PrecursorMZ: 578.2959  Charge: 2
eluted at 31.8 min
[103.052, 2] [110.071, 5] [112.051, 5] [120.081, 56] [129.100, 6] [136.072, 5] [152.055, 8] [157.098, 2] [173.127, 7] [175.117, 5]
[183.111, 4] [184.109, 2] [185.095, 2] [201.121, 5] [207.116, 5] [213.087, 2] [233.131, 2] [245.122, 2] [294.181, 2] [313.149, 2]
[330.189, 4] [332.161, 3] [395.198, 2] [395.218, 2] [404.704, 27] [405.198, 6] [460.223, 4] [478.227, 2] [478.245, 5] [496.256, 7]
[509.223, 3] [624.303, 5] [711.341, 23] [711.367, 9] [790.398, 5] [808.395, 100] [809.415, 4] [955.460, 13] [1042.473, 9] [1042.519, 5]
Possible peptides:
#1 LSFPSQTGYR (almost certain, 99%)
Modifications: none
Precursor error: +4.5 ppm
Backbone bonds with an ion: 8 of 9
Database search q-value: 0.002
Observed mass: 1154.577 Da
Order not shown by the fragments: G8-Y9
Ion assignments: [(175.12, "y1"), (395.20, "y3"), (496.26, "y4"), (624.30, "y5"), (711.34, "y6"), (808.40, "y7"), (404.70, "y7++"), (955.46, "y8"), (478.23, "y8++"), (1042.47, "y9"), (201.12, "b2"), (478.25, "y4-H2O"), (790.40, "y7-H2O"), (183.11, "b2-H2O"), (173.13, "a2"), (313.15, "int PSQ"), (332.16, "int SFP"), (120.08, "immonium F"), (136.07, "immonium Y")]

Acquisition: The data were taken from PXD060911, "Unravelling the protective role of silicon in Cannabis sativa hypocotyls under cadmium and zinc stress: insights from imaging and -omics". Source organism: Cannabis sativa. Proteins were digested with trypsin. The measurements used TripleTOF 6600 as the mass spectrometer and CID for fragmentation.